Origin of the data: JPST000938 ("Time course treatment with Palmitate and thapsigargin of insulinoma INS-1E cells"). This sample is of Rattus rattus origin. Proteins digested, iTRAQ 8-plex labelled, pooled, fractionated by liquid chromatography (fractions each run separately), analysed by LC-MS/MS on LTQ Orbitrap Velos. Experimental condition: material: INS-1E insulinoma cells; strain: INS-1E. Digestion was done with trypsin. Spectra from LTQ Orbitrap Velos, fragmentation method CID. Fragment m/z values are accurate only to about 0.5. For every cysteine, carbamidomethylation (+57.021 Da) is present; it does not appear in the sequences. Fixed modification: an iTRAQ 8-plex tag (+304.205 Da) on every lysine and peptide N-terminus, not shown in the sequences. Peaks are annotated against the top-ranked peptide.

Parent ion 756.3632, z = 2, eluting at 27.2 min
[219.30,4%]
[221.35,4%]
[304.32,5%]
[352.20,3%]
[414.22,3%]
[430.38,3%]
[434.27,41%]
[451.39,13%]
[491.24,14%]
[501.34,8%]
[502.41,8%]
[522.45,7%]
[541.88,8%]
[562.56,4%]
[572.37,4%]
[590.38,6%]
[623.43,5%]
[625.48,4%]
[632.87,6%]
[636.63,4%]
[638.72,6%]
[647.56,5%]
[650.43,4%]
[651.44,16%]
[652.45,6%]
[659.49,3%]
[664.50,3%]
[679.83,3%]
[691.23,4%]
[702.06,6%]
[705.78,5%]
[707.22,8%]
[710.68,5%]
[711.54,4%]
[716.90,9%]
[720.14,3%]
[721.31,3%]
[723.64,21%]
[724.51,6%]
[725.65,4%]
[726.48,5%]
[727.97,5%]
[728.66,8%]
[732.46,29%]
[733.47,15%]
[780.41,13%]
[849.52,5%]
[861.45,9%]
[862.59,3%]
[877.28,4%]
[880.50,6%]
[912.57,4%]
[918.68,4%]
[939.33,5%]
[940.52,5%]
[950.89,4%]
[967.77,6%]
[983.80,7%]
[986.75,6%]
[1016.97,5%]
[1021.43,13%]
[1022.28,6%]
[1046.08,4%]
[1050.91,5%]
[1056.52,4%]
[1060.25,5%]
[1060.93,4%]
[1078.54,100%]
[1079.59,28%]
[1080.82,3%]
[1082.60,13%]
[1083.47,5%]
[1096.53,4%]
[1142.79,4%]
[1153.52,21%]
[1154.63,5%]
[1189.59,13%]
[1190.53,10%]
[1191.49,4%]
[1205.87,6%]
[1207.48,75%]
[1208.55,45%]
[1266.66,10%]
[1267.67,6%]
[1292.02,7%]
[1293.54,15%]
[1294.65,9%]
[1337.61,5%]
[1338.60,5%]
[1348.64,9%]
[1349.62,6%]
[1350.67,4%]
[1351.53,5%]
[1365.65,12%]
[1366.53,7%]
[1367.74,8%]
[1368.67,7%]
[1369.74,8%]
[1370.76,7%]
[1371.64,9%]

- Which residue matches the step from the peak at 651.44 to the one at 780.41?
  A difference of 128.97 is observed; it matches glutamate (E), residue mass 129.04.

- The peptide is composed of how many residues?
  It has 11 residues.

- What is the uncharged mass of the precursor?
  The m/z less the proton mass (1.00728), all multiplied by 2, is 1510.712 Da.

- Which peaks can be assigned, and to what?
  430.38 is y4 | 434.27 is b1 | 491.24 is b2 | 501.34 is y5 | 502.41 is y9-H2O++ | 572.37 is y6 | 623.43 is a3 | 651.44 is b3 | 652.45 is b3 isotope | 732.46 is y7 | 733.47 is y7 isotope | 780.41 is b4 | 861.45 is y8 | 862.59 is y8 isotope | 1021.43 is y9 | 1022.28 is y9 isotope | 1078.54 is y10 | 1079.59 is y10 isotope | 1082.60 is b7 | 1083.47 is b7 isotope | 1153.52 is b8 | 1154.63 is b8 isotope | 1266.66 is b9 | 1267.67 is b9 isotope | 1337.61 is b10 | 1338.60 is b10 isotope

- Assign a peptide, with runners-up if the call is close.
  {"EGCECAAALAR": "high, 99%"}

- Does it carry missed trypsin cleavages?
  The peptide contains none.

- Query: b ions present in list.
  b1, b2, b3, b4, b7, b8, b9 and b10.

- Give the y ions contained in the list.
  y4, y5, y6, y7, y8, y9 and y10.

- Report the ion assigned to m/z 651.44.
  You are looking at b3 at m/z 651.44, which corresponds to the first 3 residues (EGC), charge 1+.